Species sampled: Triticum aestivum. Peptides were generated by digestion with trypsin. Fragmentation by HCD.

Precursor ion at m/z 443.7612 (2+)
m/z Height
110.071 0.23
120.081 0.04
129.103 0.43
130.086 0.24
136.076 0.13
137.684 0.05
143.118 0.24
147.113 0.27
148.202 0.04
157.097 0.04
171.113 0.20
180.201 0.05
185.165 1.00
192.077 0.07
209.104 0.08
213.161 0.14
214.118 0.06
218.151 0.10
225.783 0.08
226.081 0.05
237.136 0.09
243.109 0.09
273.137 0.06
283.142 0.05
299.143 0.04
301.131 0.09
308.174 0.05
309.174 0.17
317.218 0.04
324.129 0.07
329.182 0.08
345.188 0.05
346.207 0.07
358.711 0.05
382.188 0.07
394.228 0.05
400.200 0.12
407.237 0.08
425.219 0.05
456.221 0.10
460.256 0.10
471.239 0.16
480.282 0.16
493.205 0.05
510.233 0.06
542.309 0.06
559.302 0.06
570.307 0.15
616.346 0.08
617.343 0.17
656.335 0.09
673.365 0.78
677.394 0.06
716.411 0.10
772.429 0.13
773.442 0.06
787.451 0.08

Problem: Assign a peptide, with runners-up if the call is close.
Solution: VAVHYVAK - very high, 99%

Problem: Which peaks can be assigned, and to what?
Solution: [(110.071, "immonium H"), (129.103, "y1-H2O"), (130.086, "y1-NH3"), (136.076, "immonium Y"), (143.118, "a2"), (147.113, "y1"), (171.113, "b2"), (218.151, "y2"), (308.174, "AVH internal"), (309.174, "y5^2+"), (317.218, "y3"), (358.711, "y6^2+"), (394.228, "y7^2+"), (400.200, "VHY internal"), (407.237, "b4"), (471.239, "AVHY internal"), (480.282, "y4"), (542.309, "a5"), (570.307, "b5"), (617.343, "y5"), (716.411, "y6"), (787.451, "y7")]